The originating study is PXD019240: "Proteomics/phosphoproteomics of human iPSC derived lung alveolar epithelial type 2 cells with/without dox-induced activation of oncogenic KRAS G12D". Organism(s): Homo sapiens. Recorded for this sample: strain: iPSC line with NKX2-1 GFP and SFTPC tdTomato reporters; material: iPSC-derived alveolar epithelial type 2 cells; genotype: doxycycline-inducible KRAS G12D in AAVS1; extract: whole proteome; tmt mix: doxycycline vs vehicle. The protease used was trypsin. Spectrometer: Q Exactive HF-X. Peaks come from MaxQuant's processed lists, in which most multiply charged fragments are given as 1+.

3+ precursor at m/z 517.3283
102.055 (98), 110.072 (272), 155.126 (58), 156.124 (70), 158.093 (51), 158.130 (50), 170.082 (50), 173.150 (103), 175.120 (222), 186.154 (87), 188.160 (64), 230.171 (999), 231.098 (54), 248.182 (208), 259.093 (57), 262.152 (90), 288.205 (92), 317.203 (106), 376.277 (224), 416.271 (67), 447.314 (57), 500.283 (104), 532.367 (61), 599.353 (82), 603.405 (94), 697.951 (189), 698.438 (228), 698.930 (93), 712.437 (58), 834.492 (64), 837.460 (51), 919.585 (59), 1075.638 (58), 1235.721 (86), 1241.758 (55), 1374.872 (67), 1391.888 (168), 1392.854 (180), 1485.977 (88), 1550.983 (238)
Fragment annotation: 376.28 y1 +K(+229.16); 532.37 y3 +GV; 603.41 y4 +A; 834.49 b3 +(+229.16)-C(+57.02)SK(+229.16); 1075.64 b6 +IAG; 230.17 whole tag
Best match: (+229.16)-C(+57.02)SK(+229.16)IAGVK(+229.16) (probable)
Elemental formula: C60[13C]12H127N14[15N]3O17S; Calculated monoisotopic mass: 1548.9630 Da; Precursor mass error: +0.0 ppm; Share of listed intensity explained: 29%; Bond coverage: 5 of 7; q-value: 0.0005; Precursor neutral mass: 1548.963 Da